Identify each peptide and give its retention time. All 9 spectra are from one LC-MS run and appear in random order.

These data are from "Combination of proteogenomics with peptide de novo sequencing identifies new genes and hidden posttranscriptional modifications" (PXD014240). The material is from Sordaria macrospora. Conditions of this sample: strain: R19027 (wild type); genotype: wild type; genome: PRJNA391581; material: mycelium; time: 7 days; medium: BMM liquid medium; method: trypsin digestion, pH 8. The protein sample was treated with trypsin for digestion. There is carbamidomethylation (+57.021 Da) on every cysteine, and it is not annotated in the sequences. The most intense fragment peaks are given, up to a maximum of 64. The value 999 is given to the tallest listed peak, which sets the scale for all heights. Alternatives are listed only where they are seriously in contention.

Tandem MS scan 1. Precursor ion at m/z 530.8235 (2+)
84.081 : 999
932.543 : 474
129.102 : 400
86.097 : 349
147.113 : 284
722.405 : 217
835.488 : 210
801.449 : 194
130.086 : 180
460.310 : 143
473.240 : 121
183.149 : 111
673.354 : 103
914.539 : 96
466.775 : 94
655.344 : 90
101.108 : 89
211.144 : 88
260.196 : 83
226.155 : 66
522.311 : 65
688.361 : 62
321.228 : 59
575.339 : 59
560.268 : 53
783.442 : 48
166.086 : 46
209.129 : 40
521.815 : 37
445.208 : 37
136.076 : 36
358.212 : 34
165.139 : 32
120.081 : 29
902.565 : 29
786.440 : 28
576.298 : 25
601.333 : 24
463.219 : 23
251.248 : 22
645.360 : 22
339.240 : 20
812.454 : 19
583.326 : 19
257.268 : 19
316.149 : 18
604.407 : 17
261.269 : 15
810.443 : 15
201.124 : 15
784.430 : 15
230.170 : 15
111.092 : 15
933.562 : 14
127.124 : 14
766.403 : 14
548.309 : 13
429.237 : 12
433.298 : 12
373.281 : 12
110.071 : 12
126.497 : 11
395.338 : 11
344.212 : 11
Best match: KPLFDSLIK
Confidence: 0.99
Competing matches: n/a
Assignments:
m/z 84.081: Imm-K-NH3
m/z 86.097: Imm-L/I
m/z 101.108: a1
m/z 120.081: Imm-F
m/z 129.102: y1-H2O
m/z 130.086: y1-NH3
m/z 147.113: y1
m/z 183.149: internal-PL-CO
m/z 201.124: internal-SL
m/z 209.129: b2-NH3
m/z 211.144: internal-PL
m/z 226.155: b2
m/z 260.196: y2
m/z 316.149: internal-DSL
m/z 321.228: b3-H2O
m/z 339.240: b3
m/z 358.212: internal-PLF
m/z 373.281: y3
m/z 460.310: y4
m/z 463.219: internal-LFDS
m/z 466.775: y8^2
m/z 473.240: internal-PLFD
m/z 521.815: prec-H2O^2
m/z 522.311: prec-NH3^2
m/z 560.268: internal-PLFDS
m/z 575.339: y5
m/z 583.326: b5-H2O
m/z 601.333: b5
m/z 673.354: internal-PLFDSL
m/z 688.361: b6
m/z 722.405: y6
m/z 783.442: b7-H2O
m/z 784.430: b7-NH3
m/z 801.449: b7
m/z 835.488: y7
m/z 914.539: b8
m/z 932.543: y8
Elution time: 43.2 minutes

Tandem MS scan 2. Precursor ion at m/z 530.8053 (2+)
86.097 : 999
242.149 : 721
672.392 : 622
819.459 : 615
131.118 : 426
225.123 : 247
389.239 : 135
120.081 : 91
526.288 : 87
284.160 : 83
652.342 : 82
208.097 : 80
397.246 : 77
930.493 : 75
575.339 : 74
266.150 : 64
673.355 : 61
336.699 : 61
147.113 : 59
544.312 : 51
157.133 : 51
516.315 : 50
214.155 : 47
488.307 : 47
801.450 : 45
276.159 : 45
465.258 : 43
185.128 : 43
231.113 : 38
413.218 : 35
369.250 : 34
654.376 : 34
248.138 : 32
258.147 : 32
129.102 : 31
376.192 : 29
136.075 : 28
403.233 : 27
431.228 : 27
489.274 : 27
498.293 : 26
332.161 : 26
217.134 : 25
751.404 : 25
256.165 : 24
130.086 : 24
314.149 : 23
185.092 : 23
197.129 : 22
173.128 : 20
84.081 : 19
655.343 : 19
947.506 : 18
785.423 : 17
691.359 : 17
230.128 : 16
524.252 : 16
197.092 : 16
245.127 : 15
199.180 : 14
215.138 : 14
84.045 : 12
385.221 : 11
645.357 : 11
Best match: LQFPSVLEK
Confidence: 0.99
Competing matches: n/a
Assignments:
m/z 84.045: Imm-E-H2O
m/z 84.081: Imm-K-NH3
m/z 86.097: Imm-L/I
m/z 120.081: Imm-F
m/z 129.102: y1-H2O
m/z 130.086: y1-NH3
m/z 147.113: y1
m/z 185.092: internal-PS
m/z 214.155: a2
m/z 217.134: internal-FP-CO
m/z 225.123: b2-NH3
m/z 242.149: b2
m/z 245.127: internal-FP
m/z 258.147: y2-H2O
m/z 266.150: internal-PSV-H2O
m/z 284.160: internal-PSV
m/z 314.149: internal-FPS-H2O
m/z 332.161: internal-FPS
m/z 336.699: y6^2
m/z 389.239: y3
m/z 397.246: internal-PSVL
m/z 431.228: internal-FPSV
m/z 465.258: y8-H2O^2
m/z 488.307: y4
m/z 526.288: internal-PSVLE
m/z 575.339: y5
m/z 654.376: y6-H2O
m/z 655.343: b6-NH3
m/z 672.392: y6
m/z 801.450: y7-H2O
m/z 819.459: y7
m/z 930.493: y8-NH3
Elution time: 56.0 minutes

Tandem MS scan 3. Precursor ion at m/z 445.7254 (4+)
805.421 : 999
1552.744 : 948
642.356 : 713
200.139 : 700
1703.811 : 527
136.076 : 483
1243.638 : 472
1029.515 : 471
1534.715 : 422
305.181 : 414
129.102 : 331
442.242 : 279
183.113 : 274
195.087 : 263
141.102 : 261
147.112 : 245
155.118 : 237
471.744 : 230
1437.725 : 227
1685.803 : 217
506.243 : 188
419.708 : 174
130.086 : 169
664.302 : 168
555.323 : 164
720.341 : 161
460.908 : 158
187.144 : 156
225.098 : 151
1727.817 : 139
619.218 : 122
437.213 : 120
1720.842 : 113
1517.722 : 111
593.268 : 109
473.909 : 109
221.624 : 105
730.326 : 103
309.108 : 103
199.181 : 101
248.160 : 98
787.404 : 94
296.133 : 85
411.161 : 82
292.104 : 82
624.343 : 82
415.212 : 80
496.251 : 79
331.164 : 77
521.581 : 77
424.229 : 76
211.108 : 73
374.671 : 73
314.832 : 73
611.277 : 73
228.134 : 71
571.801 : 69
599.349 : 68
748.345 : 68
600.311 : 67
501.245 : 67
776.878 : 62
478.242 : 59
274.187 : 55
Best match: NLN(deam)GHTISHYSIHGTK
Confidence: 0.95
Competing matches: n/a
Assignments:
m/z 129.102: y1-H2O
m/z 130.086: y1-NH3
m/z 136.076: Imm-Y
m/z 147.112: y1
m/z 195.087: internal-GH
m/z 200.139: a2
m/z 211.108: b2-NH3
m/z 221.624: y4^2
m/z 225.098: internal-SH
m/z 228.134: b2
m/z 248.160: y2
m/z 296.133: internal-GHT
m/z 305.181: y3
m/z 314.832: y8^3
m/z 411.161: internal-N(deam)GHT
m/z 415.212: y11^3
m/z 419.708: b8^2
m/z 424.229: y4-H2O
m/z 442.242: y4
m/z 460.908: y12^3
m/z 471.744: y8^2
m/z 501.245: internal-ISHY
m/z 555.323: y5
m/z 571.801: y10^2
m/z 624.343: y6-H2O
m/z 642.356: y6
m/z 776.878: y14^2
m/z 787.404: y7-H2O
m/z 805.421: y7
m/z 1029.515: y9
m/z 1243.638: y11
m/z 1437.725: y13
m/z 1552.744: y14
Elution time: 16.1 minutes

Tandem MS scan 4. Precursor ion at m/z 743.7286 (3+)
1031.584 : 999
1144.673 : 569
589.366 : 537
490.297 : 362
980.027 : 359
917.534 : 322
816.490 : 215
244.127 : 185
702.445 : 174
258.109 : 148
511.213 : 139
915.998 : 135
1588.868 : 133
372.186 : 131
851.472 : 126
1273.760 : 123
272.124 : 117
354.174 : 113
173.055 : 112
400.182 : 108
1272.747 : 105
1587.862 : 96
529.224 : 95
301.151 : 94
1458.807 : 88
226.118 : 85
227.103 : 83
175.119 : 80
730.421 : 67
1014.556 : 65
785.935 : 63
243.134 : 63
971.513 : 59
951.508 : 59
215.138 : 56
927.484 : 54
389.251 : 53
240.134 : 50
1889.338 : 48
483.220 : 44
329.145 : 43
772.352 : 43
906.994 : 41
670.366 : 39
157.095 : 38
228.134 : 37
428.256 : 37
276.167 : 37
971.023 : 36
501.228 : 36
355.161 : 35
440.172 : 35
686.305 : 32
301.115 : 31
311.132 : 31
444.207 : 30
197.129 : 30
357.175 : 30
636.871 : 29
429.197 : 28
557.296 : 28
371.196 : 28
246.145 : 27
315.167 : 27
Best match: N(deam)GVGAEIEGEKINTNIVTLTR
Confidence: 0.98
Competing matches: n/a
Assignments:
m/z 173.055: b2
m/z 175.119: y1
m/z 197.129: internal-TL-H2O
m/z 215.138: internal-TL
m/z 228.134: internal-IN
m/z 243.134: internal-EI
m/z 244.127: a3
m/z 258.109: internal-GAE
m/z 272.124: b3
m/z 276.167: y2
m/z 301.151: a4
m/z 311.132: b4-H2O
m/z 315.167: internal-GEK
m/z 329.145: b4
m/z 357.175: internal-VGAE
m/z 372.186: a5
m/z 389.251: y3
m/z 400.182: b5
m/z 429.197: internal-EIEG
m/z 444.207: internal-EGEK
m/z 490.297: y4
m/z 501.228: a6
m/z 511.213: b6-H2O
m/z 529.224: b6
m/z 589.366: y5
m/z 702.445: y6
m/z 785.935: y14-NH3^2
m/z 816.490: y7
m/z 906.994: y16-NH3^2
m/z 917.534: y8
m/z 971.023: y18-NH3^2
m/z 1014.556: y9-NH3
m/z 1031.584: y9
m/z 1144.673: y10
m/z 1272.747: y11
m/z 1273.760: y11 M+1
m/z 1458.807: y13
m/z 1587.862: y14
m/z 1588.868: y14 M+1
Elution time: 66.0 minutes

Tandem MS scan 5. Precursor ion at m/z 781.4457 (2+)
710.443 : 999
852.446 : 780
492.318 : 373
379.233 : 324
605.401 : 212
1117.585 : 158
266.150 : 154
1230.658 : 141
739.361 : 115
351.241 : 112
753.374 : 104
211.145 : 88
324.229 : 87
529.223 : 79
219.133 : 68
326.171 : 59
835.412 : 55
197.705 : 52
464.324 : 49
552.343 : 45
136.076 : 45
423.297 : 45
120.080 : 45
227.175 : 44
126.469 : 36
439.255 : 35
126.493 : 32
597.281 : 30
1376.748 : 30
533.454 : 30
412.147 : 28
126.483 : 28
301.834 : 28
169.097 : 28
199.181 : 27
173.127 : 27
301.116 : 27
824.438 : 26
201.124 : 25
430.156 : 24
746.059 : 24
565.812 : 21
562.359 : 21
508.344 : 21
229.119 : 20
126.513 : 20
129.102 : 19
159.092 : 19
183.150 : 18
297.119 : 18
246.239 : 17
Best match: VEGQDPLIPPALLIS
Confidence: 0.99
Competing matches: n/a
Assignments:
m/z 169.097: internal-PA
m/z 183.150: internal-PL-CO
m/z 199.181: internal-LI-CO
m/z 201.124: a2
m/z 211.145: internal-PL
m/z 219.133: y2
m/z 227.175: internal-LI
m/z 229.119: b2
m/z 266.150: internal-PPA
m/z 324.229: internal-PLI
m/z 326.171: internal-DPL
m/z 379.233: internal-IPPA
m/z 430.156: internal-EGQD
m/z 439.255: internal-DPLI
m/z 492.318: internal-PPALL
m/z 529.223: b5
m/z 605.401: internal-PPALLI
m/z 710.443: y7
m/z 739.361: b7
m/z 835.412: b8-NH3
m/z 852.446: b8
m/z 1117.585: b11
m/z 1230.658: b12
Elution time: 107.1 minutes

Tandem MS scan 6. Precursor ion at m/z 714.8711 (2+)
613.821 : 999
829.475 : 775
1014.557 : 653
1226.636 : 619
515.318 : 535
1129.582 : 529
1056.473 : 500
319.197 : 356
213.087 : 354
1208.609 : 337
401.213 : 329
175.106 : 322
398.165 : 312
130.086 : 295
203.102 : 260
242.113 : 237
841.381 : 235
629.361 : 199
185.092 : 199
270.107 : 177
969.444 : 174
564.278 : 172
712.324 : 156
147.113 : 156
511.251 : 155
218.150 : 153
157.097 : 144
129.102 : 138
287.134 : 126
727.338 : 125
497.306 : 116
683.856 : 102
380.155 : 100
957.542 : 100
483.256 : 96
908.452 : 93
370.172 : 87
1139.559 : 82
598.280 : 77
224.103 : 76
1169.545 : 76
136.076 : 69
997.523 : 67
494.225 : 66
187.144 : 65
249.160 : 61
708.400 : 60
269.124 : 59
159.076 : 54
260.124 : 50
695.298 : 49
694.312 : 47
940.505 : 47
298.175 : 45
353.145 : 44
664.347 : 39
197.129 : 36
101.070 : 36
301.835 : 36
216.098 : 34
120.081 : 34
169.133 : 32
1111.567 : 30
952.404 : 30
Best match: TTPDGQLSNPVTAK
Confidence: 0.99
Competing matches: n/a
Assignments:
m/z 101.070: Imm-Q
m/z 129.102: y1-H2O
m/z 130.086: y1-NH3
m/z 147.113: y1
m/z 169.133: internal-PV-CO
m/z 175.106: a2
m/z 185.092: b2-H2O
m/z 197.129: internal-PV
m/z 203.102: b2
m/z 213.087: internal-PD
m/z 218.150: y2
m/z 270.107: internal-PDG
m/z 298.175: internal-PVT
m/z 319.197: y3
m/z 398.165: internal-PDGQ
m/z 497.306: y5-H2O
m/z 511.251: internal-PDGQL
m/z 515.318: y5
m/z 598.280: internal-PDGQLS
m/z 613.821: y12^2
m/z 629.361: y6
m/z 664.347: y13^2
m/z 829.475: y8
m/z 940.505: y9-NH3
m/z 957.542: y9
m/z 997.523: y10-NH3
m/z 1014.557: y10
m/z 1111.567: y11-H2O
m/z 1129.582: y11
m/z 1226.636: y12
Elution time: 27.5 minutes

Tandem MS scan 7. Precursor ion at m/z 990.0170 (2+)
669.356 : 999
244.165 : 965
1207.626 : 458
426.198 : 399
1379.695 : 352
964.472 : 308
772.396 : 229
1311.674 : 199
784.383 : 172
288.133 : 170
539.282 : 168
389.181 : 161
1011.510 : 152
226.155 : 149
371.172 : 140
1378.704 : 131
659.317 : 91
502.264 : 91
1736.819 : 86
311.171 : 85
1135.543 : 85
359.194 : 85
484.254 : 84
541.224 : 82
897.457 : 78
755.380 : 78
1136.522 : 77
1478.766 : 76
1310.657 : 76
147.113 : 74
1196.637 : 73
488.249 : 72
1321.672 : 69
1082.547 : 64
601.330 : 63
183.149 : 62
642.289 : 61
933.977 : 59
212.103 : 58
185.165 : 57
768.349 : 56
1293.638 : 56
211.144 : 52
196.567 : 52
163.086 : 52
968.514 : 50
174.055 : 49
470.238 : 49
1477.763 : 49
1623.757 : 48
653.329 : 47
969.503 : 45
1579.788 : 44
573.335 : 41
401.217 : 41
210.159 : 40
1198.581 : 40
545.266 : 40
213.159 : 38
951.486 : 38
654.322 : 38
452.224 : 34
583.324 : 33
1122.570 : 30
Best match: IPW(kyn)TVGNPVNIDPNVDPK
Confidence: 0.90
Competing matches: n/a
Assignments:
m/z 147.113: y1
m/z 183.149: a2
m/z 211.144: b2
m/z 212.103: internal-NP
m/z 226.155: y2-H2O
m/z 244.165: y2
m/z 288.133: internal-PW(kyn)
m/z 311.171: internal-NPV
m/z 359.194: y3
m/z 371.172: internal-PW(kyn)T-H2O
m/z 389.181: internal-PW(kyn)T
m/z 401.217: b3
m/z 426.198: internal-DPNV
m/z 484.254: b4-H2O
m/z 488.249: internal-PW(kyn)TV
m/z 502.264: b4
m/z 539.282: internal-PVNID
m/z 573.335: a5
m/z 583.324: b5-H2O
m/z 601.330: b5
m/z 659.317: internal-PW(kyn)TVGN
m/z 669.356: y6
m/z 772.396: b7
m/z 784.383: y7
m/z 897.457: y8
m/z 951.486: b9-NH3
m/z 968.514: b9
m/z 1011.510: y9
m/z 1082.547: b10
m/z 1207.626: y11
m/z 1293.638: b12-NH3
m/z 1310.657: b12
m/z 1321.672: y12
m/z 1378.704: y13
m/z 1477.763: y14
m/z 1478.766: y14 M+1
Elution time: 70.0 minutes

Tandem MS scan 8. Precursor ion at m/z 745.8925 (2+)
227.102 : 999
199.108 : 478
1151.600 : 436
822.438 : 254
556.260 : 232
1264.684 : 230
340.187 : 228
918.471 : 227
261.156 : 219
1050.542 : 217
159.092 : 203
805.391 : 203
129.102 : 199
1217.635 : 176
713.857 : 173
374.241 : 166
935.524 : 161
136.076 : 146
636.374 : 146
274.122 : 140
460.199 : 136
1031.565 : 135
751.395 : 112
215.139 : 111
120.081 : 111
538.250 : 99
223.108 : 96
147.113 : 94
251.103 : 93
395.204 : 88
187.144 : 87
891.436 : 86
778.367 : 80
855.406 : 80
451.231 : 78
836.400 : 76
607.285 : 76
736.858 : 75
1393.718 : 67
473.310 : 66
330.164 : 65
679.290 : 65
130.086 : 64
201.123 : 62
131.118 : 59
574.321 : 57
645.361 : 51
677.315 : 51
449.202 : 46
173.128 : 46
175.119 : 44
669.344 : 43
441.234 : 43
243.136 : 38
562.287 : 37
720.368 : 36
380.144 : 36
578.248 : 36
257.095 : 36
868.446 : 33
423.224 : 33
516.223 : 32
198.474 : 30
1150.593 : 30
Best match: PEITDIADYVLNK
Confidence: 0.99
Competing matches: n/a
Assignments:
m/z 129.102: y1-H2O
m/z 130.086: y1-NH3
m/z 136.076: Imm-Y
m/z 147.113: y1
m/z 187.144: internal-IT-CO
m/z 199.108: a2
m/z 215.139: internal-IT
m/z 227.102: b2
m/z 243.136: internal-EI
m/z 261.156: y2
m/z 330.164: internal-ITD
m/z 340.187: b3
m/z 374.241: y3
m/z 423.224: b4-H2O
m/z 441.234: b4
m/z 449.202: internal-ADYV
m/z 473.310: y4
m/z 538.250: b5-H2O
m/z 556.260: b5
m/z 636.374: y5
m/z 669.344: b6
m/z 751.395: y6
m/z 822.438: y7
m/z 855.406: b8
m/z 935.524: y8
m/z 1050.542: y9
m/z 1151.600: y10
m/z 1264.684: y11
m/z 1393.718: y12
Elution time: 78.9 minutes

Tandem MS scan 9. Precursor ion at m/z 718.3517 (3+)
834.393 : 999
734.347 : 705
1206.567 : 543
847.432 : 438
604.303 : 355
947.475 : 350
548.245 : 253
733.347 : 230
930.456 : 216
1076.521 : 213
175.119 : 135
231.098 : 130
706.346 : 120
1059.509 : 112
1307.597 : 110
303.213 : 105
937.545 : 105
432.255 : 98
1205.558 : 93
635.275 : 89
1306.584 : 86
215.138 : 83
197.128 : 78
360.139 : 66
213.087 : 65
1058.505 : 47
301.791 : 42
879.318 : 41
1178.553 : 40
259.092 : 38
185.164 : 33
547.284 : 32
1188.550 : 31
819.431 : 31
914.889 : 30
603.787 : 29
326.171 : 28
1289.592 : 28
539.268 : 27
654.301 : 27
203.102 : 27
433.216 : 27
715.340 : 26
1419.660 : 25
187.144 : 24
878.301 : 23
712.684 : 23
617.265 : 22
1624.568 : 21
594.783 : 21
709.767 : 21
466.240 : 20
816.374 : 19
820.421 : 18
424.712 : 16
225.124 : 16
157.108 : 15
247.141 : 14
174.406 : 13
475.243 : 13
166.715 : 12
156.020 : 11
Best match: RFEN(deam)SVITEEITEGDEKR
Confidence: 0.99
Competing matches: n/a
Assignments:
m/z 157.108: y1-H2O
m/z 175.119: y1
m/z 187.144: internal-IT-CO
m/z 197.128: internal-IT-H2O
m/z 203.102: internal-TE-CO
m/z 213.087: internal-TE-H2O
m/z 215.138: internal-IT
m/z 231.098: internal-TE
m/z 259.092: internal-EE
m/z 303.213: y2
m/z 360.139: internal-TEE
m/z 432.255: y3
m/z 433.216: b3
m/z 539.268: b9^2
m/z 547.284: y4
m/z 548.245: b4
m/z 594.783: b10-H2O^2
m/z 603.787: b10^2
m/z 604.303: y5
m/z 617.265: b5-H2O
m/z 635.275: b5
m/z 715.340: y6-H2O
m/z 733.347: y6
m/z 734.347: b6
m/z 816.374: y7-H2O
m/z 819.431: a7
m/z 834.393: y7
m/z 847.432: b7
m/z 930.456: b8-H2O
m/z 947.475: y8
m/z 1058.505: y9-H2O
m/z 1059.509: b9-H2O
m/z 1076.521: y9
m/z 1188.550: b10-H2O
m/z 1205.558: y10
m/z 1206.567: b10
m/z 1289.592: y11-NH3
Elution time: 39.6 minutes